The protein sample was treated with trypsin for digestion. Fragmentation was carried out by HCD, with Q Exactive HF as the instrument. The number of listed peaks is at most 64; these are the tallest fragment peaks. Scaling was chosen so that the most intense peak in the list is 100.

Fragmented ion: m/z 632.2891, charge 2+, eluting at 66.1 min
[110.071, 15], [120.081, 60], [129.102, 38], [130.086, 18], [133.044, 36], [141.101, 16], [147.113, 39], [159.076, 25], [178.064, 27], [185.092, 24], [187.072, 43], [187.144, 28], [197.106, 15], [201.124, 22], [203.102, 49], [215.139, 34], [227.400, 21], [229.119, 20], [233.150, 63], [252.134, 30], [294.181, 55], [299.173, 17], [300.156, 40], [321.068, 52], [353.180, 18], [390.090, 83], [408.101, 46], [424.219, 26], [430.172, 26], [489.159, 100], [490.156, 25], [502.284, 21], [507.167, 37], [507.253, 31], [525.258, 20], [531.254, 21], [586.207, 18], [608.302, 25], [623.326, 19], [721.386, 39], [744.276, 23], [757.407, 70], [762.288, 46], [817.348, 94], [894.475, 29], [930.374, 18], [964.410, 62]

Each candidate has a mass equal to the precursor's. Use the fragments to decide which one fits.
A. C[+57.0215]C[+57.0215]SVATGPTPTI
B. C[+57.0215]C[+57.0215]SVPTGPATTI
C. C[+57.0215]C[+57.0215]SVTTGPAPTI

The answer is B, C[+57.0215]C[+57.0215]SVPTGPATTI. In terms of matched b and y ions, the counts are 5 for A, 8 for B and 5 for C.

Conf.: firm, 99%
Fragment matches:
- 489.159: b4-H2O+
- 390.090: b3-H2O+
- 757.407: y8+
- 233.150: y2+
- 321.068: b2+
- 408.101: b3+
- 762.288: b7+
- 507.167: b4+
- 133.044: a1+
- 215.139: y2-H2O+
- 424.219: int PTGPA
- 744.276: b7-H2O+
- 502.284: y5+
- 353.180: int PTGP
- 930.374: b9+
- 586.207: b5-H2O+